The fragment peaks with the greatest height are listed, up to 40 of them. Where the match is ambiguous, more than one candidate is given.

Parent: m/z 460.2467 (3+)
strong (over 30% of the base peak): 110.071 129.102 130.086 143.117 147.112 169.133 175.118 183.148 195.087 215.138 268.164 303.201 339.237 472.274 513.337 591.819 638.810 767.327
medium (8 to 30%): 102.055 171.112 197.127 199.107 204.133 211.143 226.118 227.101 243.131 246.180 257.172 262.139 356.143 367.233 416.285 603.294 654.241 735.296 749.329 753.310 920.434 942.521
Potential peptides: {"IEGHTDNVPIGVK": "almost certain, 99%"}
Share of listed intensity explained: 51%; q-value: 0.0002; Protein: OmpA-like domain-containing protein (NITMOv2_2507, A0A0K2GD97); Position in protein: 424-436; Precursor neutral mass: 1377.718 Da
Fragment assignments:
mz,ion
102.06,immonium E
110.07,immonium H
129.10,y1-H2O
130.09,y1-NH3
147.11,y1
215.14,a2
243.13,b2
246.18,y2
257.17,y5++
268.16,internal-PIG
303.20,y3
367.23,internal-VPIG
416.29,y4
513.34,y5
767.33,b7
942.52,y9

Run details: Sample: Nitrospira moscoviensis. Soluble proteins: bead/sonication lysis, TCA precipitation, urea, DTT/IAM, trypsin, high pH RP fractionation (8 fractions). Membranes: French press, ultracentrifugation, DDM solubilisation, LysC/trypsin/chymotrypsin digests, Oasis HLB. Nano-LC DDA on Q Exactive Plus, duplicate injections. Conditions of this sample: run type: fraction series; strain: M-1; genome: NZ_CP011801.1; material: cells; medium: NOB mineral salts medium with nitrite; setting: membrane bioreactor, steady state; extract: soluble protein fraction, high pH reversed-phase fractionated; fraction: high pH fraction 2. Enzyme used for proteolysis: trypsin.